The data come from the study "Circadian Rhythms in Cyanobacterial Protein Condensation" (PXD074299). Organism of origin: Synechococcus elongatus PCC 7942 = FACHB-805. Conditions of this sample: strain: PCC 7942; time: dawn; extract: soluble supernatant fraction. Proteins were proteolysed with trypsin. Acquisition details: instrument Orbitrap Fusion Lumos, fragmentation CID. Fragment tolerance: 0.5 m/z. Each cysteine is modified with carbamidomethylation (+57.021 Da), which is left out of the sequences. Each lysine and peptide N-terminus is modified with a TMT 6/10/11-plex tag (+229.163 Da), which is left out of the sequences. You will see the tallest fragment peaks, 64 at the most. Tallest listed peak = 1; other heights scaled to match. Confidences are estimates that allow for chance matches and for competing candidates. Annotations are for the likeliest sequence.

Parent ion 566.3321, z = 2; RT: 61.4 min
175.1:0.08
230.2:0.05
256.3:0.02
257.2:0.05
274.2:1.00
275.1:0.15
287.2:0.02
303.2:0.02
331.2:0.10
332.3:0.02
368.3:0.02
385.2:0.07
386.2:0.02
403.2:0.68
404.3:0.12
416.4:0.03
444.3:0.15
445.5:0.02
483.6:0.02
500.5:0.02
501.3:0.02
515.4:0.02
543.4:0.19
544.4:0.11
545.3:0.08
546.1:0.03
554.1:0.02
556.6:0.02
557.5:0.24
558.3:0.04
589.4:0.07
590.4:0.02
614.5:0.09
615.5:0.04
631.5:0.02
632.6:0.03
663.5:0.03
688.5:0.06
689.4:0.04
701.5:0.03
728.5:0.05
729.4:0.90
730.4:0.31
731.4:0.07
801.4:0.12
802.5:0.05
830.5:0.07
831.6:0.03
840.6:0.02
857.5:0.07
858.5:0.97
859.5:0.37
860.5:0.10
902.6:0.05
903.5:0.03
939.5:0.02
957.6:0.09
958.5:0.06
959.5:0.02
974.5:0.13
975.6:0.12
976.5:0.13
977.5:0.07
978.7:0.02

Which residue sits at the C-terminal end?
It is arginine (R).

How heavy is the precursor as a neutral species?
1130.650 Da = 2 × (m/z − 1.00728).

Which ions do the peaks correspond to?
- 175.1: y1+
- 274.2: y2+
- 403.2: y3+
- 589.4: y5+
- 688.5: y6+
- 801.4: y7+
- 331.2: b1+
- 444.3: b2+
- 543.4: b3+
- 614.5: b4+
- 729.4: b5+
- 858.5: b6+
- 957.6: b7+
- 256.3: y2-H2O+
- 257.2: y2-NH3+
- 385.2: y3-H2O+
- 939.5: b7-H2O+
- 303.2: a1+
- 416.4: a2+
- 515.4: a3+
- 701.5: a5+
- 830.5: a6+
- 557.5: precursor-H2O++
- 404.3: y3+ isotope
- 445.5: b2+ isotope
- 590.4: y5+ isotope
- 615.5: b4+ isotope
- 730.4: b5+ isotope
- 802.5: y7+ isotope
- 859.5: b6+ isotope
- 958.5: b7+ isotope

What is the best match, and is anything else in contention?
TLVADEVR
How sure: 0.99
Other contenders: none found

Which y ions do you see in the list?
y1, y2, y3, y5, y6 and y7.

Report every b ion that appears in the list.
b1, b2, b3, b4, b5, b6 and b7.

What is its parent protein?
Transcriptional regulator, XRE family (Synpcc7942_0077, Q31S60), residues 150 to 157.